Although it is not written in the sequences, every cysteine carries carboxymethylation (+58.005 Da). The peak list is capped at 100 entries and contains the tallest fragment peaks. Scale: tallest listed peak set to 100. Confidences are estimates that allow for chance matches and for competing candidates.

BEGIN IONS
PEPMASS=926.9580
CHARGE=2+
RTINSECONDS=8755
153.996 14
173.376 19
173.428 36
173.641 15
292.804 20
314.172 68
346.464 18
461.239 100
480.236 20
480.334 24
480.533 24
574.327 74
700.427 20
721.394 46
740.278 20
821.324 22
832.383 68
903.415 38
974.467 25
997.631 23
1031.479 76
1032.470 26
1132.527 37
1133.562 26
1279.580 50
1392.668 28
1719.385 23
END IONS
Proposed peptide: [Formyl]-TLAFLFTGAAGADAEAGGGK
How sure: 40%
Observed mass: 1851.901 Da
Peak labels:
m/z 314.172: b3
m/z 461.239: b4
m/z 574.327: b5
m/z 721.394: b6
m/z 832.383: y10
m/z 903.415: y11
m/z 974.467: y12
m/z 1031.479: y13
m/z 1132.527: y14
m/z 1279.580: y15
m/z 1392.668: y16

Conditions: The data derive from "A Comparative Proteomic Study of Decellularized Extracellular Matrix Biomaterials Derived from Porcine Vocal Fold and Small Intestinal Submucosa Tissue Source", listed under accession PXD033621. Taxon: Sus scrofa. Recorded for this sample: material: vocal fold; treatment: native (not decellularized). Proteolysis was carried out with trypsin. The instrument in this experiment was Orbitrap Fusion.